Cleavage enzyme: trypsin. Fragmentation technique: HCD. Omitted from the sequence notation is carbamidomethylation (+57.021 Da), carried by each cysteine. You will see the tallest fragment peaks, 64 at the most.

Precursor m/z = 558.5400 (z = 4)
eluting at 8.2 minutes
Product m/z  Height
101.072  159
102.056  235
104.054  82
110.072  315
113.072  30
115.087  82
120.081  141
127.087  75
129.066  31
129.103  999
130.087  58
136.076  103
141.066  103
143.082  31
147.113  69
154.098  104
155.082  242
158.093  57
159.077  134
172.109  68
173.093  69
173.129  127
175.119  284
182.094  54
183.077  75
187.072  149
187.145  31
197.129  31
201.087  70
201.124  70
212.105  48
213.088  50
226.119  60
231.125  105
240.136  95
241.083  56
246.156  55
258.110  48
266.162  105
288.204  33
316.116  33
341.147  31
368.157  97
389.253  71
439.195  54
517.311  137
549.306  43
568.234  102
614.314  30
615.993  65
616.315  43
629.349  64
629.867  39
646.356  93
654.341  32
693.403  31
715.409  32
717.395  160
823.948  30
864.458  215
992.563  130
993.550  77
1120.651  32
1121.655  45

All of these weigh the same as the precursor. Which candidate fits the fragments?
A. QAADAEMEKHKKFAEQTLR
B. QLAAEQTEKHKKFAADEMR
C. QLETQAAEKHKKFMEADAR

QAADAEMEKHKKFAEQTLR, option A. Matched b and y ion counts: 14 for A, 1 for B and 2 for C.

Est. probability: 90%
Assigned peaks:
175.119  y1+ +R
288.204  y2+ +L
389.253  y3+ +T
517.311  y4+ +Q
646.356  y5+ +E
717.395  y6+ +A
864.458  y7+ +F
992.563  y8+ +K
1120.651  y9+ +K
629.349  y10++ +H
693.403  y11++ +K
549.306  y13+++ +ME
615.993  y15+++ +AE
654.341  y16+++ +D
158.093  y1-NH3+
182.094  b2-H2O+
183.077  b2-NH3+
368.157  b4-H2O+
439.195  b5-H2O+
568.234  b6-H2O+
101.072  a1+
172.109  a2+
115.087  internal AA-CO
143.082  internal AA
159.077  internal AD-CO
173.093  internal AE-CO
187.072  internal AD
201.087  internal AE
258.110  internal EQ
266.162  internal KH
316.116  internal DAE
102.056  imm(E)
104.054  imm(M)
110.072  imm(H)
120.081  imm(F)